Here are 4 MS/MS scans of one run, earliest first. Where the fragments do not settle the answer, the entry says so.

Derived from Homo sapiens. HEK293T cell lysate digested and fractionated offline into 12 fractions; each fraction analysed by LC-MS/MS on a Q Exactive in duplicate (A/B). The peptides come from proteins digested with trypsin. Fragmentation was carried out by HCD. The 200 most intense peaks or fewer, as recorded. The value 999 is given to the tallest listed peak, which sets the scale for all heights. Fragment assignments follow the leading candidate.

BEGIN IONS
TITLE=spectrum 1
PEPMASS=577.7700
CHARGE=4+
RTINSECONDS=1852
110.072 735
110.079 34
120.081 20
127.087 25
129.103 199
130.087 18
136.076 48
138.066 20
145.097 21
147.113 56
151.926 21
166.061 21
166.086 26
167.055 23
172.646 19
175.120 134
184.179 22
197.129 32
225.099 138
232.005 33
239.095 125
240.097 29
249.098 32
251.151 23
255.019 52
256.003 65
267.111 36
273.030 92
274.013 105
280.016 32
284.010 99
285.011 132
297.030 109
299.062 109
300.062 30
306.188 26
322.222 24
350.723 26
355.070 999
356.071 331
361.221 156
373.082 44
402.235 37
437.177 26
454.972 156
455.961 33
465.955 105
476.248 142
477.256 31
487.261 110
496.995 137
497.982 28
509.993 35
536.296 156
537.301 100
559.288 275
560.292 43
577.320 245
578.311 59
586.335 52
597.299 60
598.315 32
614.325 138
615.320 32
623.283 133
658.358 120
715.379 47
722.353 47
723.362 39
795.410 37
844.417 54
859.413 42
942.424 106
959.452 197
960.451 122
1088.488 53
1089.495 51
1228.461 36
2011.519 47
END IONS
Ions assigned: y1 at 175.120 | y3 at 361.221 | y4 at 476.248 | y5 at 623.283 | y6 at 722.353 | y7 at 859.413 | b5 at 614.325 | b6 at 715.379 | b7 at 844.417 | b8 at 959.452 | b9 at 1088.488 | y5-CH4SO at 559.288 | y6-CH4SO at 658.358 | y7-CH4SO at 795.410 | b5-NH3 at 597.299 | b8-NH3 at 942.424 | a5 at 586.335 | Imm-H at 110.072 | y5-CH4SO isotope at 560.292 | y6 isotope at 723.362 | b8 isotope at 960.451 | b9 isotope at 1089.495
Match: QLRTDTEDEHSHHVM[+15.9949]DSVR (confidence 90%)

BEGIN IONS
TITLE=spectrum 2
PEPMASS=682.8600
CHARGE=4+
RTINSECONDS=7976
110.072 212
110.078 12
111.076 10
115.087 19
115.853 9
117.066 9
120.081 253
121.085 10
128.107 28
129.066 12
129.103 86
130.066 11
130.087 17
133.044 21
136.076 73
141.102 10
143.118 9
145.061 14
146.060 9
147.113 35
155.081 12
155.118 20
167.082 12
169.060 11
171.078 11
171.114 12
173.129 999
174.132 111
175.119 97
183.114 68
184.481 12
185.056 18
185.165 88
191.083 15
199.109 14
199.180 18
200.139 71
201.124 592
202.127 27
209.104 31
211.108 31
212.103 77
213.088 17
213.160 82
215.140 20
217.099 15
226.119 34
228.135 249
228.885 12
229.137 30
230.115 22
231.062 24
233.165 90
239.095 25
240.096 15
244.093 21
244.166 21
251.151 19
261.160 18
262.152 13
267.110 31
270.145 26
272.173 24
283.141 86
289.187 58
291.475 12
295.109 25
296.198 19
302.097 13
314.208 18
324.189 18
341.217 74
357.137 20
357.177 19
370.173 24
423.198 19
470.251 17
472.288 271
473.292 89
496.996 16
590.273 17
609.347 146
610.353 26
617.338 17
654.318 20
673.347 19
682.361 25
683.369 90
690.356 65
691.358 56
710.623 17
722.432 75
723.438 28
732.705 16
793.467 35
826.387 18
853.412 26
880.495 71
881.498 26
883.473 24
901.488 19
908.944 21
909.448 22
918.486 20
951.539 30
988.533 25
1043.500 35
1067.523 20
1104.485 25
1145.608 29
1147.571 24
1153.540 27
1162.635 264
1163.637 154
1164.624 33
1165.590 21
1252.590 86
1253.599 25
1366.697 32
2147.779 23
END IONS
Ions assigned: y1 at 175.119 | y4 at 472.288 | y5 at 609.347 | y6 at 722.432 | y7 at 793.467 | y8 at 880.495 | y9 at 951.539 | y11 at 1162.635 | b2 at 201.124 | b3 at 314.208 | b13^2 at 690.356 | y4-NH3^2 at 228.135 | y11-NH3 at 1145.608 | b2-H2O at 183.114 | b3-H2O at 296.198 | a2 at 173.129 | internal-VL-CO at 185.165 | internal-PN at 212.103 | internal-VL at 213.160 | internal-PQ at 226.119 | internal-QT at 230.115 | internal-LH at 251.151 | internal-PNA at 283.141 | internal-PNAS at 370.173 | Imm-H at 110.072 | Imm-H isotope at 111.076 | a2 isotope at 174.132 | b2 isotope at 202.127 | y4 isotope at 473.292 | y5 isotope at 610.353 | y6 isotope at 723.438 | y8 isotope at 881.498 | y11 isotope at 1163.637
Match: TVLSSSLNNHPQTSVPNASALHPSLR via the M+1 peak (confidence 80%)

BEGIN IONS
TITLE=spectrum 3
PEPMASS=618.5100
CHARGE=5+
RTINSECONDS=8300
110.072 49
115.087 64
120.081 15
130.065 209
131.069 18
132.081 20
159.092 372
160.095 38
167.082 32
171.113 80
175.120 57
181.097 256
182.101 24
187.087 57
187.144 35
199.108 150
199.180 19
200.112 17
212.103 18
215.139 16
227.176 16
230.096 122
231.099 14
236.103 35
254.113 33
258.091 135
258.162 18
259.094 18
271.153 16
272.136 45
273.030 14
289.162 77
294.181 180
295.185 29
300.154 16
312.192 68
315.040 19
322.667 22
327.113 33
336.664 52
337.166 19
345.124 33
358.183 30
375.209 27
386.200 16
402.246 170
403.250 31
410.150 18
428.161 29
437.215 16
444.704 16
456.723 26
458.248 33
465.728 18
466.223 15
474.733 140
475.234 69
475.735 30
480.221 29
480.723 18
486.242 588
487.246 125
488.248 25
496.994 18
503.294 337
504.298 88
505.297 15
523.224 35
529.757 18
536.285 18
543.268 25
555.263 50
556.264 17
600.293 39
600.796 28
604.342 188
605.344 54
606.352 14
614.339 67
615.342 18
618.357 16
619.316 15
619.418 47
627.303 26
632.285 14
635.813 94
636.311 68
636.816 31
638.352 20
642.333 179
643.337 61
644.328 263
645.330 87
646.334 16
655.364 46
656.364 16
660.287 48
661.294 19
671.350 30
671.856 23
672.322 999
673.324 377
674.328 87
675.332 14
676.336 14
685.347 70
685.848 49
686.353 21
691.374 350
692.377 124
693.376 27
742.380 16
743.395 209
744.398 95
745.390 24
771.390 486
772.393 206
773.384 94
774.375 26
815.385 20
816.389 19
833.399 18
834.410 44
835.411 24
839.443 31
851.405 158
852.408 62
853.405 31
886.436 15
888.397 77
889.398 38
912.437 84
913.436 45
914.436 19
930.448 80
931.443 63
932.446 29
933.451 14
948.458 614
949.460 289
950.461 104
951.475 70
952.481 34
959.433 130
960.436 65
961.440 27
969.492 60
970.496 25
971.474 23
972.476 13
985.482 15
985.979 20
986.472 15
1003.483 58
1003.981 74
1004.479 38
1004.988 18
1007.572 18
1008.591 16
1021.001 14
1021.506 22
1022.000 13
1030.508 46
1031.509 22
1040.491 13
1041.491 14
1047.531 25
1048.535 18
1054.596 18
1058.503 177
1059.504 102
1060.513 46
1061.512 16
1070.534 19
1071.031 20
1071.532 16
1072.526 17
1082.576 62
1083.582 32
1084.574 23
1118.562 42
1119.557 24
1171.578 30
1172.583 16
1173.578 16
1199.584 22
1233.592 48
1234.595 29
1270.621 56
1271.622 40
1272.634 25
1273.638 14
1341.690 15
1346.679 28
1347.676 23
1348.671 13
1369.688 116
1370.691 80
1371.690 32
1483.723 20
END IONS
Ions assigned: y1 at 175.120 | y2 at 289.162 | y3 at 402.246 | y4 at 503.294 | y5 at 604.342 | y6 at 691.374 | y7 at 851.405 | y8 at 948.458 | y8^2 at 474.733 | y9 at 1047.531 | y10 at 1118.562 | y11 at 1233.592 | y12 at 1346.679 | y13 at 1483.723 | y18^2 at 1003.483 | b2 at 271.153 | b3 at 358.183 | b4 at 486.242 | b5 at 672.322 | b5^2 at 336.664 | b6 at 771.390 | b6^2 at 386.200 | b8 at 969.492 | b9 at 1082.576 | b17^2 at 985.482 | b18^2 at 1021.001 | b19^2 at 1070.534 | y2-NH3 at 272.136 | y7-H2O at 833.399 | y8-H2O at 930.448 | y8-H2O^2 at 465.728 | y8-NH3^2 at 466.223 | y9-NH3 at 1030.508 | a4 at 458.248 | a5 at 644.328 | a6 at 743.395 | internal-AV at 171.113 | internal-PT-H2O at 181.097 | internal-TL-CO at 187.144 | internal-PT at 199.108 | internal-PN at 212.103 | internal-TL at 215.139 | internal-PC[+57.0215]-CO at 230.096 | internal-PC[+57.0215] at 258.091 | internal-PTL-H2O at 294.181 | internal-LDA at 300.154 | internal-PTL at 312.192 | internal-PC[+57.0215]S-H2O at 327.113 | internal-PC[+57.0215]S at 345.124 | internal-HLDA at 437.215 | internal-PNSSH at 523.224 | internal-PNSSHH at 660.287 | Imm-H at 110.072 | Imm-W at 159.092 | Imm-W isotope at 160.095 | internal-PT-H2O isotope at 182.101 | internal-PT isotope at 200.112 | internal-PC[+57.0215]-CO isotope at 231.099 | internal-PC[+57.0215] isotope at 259.094 | internal-PTL-H2O isotope at 295.185 | b5^2 isotope at 337.166 | y3 isotope at 403.250 | y8^2 isotope at 475.234 | y8^2 2nd isotope at 475.735 | b4 isotope at 487.246 | b4 2nd isotope at 488.248 | y4 isotope at 504.298 | y4 2nd isotope at 505.297 | y5 isotope at 605.344 | y5 2nd isotope at 606.352 | a5 isotope at 645.330 | a5 2nd isotope at 646.334 | internal-PNSSHH isotope at 661.294 | b5 isotope at 673.324 | b5 2nd isotope at 674.328 | b5 3rd isotope at 675.332 | y6 isotope at 692.377 | y6 2nd isotope at 693.376 | a6 isotope at 744.398 | b6 isotope at 772.393 | y7 isotope at 852.408 | y7 2nd isotope at 853.405 | y8 isotope at 949.460 | y8 2nd isotope at 950.461 | b8 isotope at 970.496 | b17^2 isotope at 985.979 | b17^2 2nd isotope at 986.472 | y18^2 isotope at 1003.981 | y18^2 2nd isotope at 1004.479 | y18^2 3rd isotope at 1004.988 | b18^2 isotope at 1021.506 | b18^2 2nd isotope at 1022.000 | y9-NH3 isotope at 1031.509 | y9 isotope at 1048.535 | b19^2 isotope at 1071.031 | b19^2 2nd isotope at 1071.532 | b9 isotope at 1083.582 | y10 isotope at 1119.557 | y11 isotope at 1234.595 | y12 isotope at 1347.676 | y12 2nd isotope at 1348.671
Match: RNSQWVPTLPNSSHHLDAVPC[+57.0215]STTINR via the M+1 peak (confidence 85%)

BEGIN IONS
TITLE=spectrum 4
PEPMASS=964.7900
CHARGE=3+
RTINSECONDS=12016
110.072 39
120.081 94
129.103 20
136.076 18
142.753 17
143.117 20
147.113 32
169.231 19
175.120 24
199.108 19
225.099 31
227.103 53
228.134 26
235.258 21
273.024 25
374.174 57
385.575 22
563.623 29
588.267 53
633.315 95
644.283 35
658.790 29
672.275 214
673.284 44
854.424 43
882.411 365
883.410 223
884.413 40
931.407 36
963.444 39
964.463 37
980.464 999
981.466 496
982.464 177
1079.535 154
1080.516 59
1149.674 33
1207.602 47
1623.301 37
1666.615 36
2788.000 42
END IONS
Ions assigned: y1 at 175.120 | y5 at 633.315 | y8 at 980.464 | y9 at 1079.535 | y10 at 1207.602 | b2 at 225.099 | b6 at 672.275 | b8 at 882.411 | a6 at 644.283 | a8 at 854.424 | internal-PE-CO at 199.108 | internal-PE at 227.103 | internal-QV at 228.134 | internal-PEF at 374.174 | internal-PEFVD at 588.267 | Imm-H at 110.072 | Imm-F at 120.081 | Imm-Y at 136.076 | b6 isotope at 673.284 | b8 isotope at 883.410 | b8 2nd isotope at 884.413 | y8 isotope at 981.466 | y8 2nd isotope at 982.464
Match: HSSSC[+57.0215]LPLPEFVDNTQVPSYC[+57.0215]LNAR via the M+1 peak (confidence 90%)